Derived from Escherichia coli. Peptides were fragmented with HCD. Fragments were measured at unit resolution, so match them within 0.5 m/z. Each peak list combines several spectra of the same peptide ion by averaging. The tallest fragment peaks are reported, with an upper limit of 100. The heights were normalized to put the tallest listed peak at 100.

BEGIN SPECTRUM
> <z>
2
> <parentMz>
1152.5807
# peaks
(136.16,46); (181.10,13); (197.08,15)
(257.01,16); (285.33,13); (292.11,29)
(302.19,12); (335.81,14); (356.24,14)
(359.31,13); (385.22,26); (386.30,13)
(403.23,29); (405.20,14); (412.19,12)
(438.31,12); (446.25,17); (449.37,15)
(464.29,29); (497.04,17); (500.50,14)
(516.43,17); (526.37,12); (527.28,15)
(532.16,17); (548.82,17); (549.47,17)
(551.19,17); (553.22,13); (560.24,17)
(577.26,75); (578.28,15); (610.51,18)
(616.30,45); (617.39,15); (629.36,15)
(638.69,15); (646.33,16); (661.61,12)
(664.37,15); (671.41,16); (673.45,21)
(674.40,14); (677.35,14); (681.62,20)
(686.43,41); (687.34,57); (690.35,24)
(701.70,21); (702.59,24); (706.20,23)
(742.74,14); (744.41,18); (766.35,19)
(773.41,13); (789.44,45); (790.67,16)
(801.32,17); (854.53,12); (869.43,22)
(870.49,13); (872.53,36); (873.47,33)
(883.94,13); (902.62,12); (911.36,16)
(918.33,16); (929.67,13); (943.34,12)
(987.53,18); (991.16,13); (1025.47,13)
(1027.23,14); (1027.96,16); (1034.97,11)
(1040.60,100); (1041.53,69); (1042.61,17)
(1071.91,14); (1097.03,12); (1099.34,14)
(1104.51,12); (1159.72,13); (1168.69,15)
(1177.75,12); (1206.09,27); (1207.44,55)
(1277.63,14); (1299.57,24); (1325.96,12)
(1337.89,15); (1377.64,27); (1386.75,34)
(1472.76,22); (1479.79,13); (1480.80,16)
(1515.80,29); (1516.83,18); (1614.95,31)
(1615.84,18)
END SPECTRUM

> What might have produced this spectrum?
GDYQIIVESMQPAGEGLLQQK - 99%

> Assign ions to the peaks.
imm Y at 136.16, y3-H2O at 385.22, y3 at 403.23, b4-H2O at 446.25, b4 at 464.29, y4 at 516.43, b5-NH3 at 560.24, b5 at 577.26, b5 isotope at 578.28, y5 at 629.36, y6 at 686.43, b6 at 690.35, b7 at 789.44, y8-H2O at 854.53, y8 at 872.53, b9-H2O at 987.53, y10 at 1040.60, y10 isotope at 1041.53, y11 at 1168.69, y12 at 1299.57, y13 at 1386.75, b14-NH3 at 1472.76, y14 at 1515.80, y14 isotope at 1516.83, y15 at 1614.95, y15 isotope at 1615.84

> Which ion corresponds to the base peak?
That's y10 at m/z 1040.60, in other words the last 10 residues (PAGEGLLQQK), charge 1+.

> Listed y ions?
y3, y4, y5, y6, y8, y10, y11, y12, y13, y14 and y15.